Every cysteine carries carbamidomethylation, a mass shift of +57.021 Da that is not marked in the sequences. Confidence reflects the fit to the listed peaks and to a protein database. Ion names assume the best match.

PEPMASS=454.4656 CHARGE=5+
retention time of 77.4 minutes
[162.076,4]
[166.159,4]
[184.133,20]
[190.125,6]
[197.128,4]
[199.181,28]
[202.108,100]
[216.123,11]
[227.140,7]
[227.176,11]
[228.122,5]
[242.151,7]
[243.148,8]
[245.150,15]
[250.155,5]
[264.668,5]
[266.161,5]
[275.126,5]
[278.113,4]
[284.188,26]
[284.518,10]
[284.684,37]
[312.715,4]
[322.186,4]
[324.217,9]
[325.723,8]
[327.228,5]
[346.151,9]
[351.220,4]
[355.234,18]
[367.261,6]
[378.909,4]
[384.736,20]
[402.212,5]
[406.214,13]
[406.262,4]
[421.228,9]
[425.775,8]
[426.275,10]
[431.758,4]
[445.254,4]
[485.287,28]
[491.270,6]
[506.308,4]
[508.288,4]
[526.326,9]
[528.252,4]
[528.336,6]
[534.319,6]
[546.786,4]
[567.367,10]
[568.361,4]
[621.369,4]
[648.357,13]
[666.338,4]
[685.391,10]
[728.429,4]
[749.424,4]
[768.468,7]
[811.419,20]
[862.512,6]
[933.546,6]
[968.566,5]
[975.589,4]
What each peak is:
421.23	y3
534.32	y4
648.36	y5
811.42	y6
406.21	y6(2+)
491.27	y8(2+)
227.18	b2
355.23	b3
862.51	b8
431.76	b8(2+)
975.59	b9
266.16	y2-H2O
546.79	y9-NH3(2+)
199.18	a2
322.19	AHL internal
Best hit: IIQLSVAHLLAQAVYNIHHK
Certainty: 0.90
Runners-up: nothing close
Mods: none
Molecular formula: C105H170N30O26
Precursor error: +0.6 ppm
Explained intensity: 23%
Bonds covered: 9 of 19
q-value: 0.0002
Protein: ribose-phosphate diphosphokinase (Esi_0252_0005, D7FTL1)
Organism: Ectocarpus siliculosus

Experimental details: Organism: Ectocarpus siliculosus. Experimental condition: strain: Ec32; material: histones from isolated nuclei; extract: acid-extracted histones, SDS-PAGE gel band, protease digest. Proteolysis was carried out with trypsin. The instrument was Q Exactive HF-X, and the fragmentation method was HCD.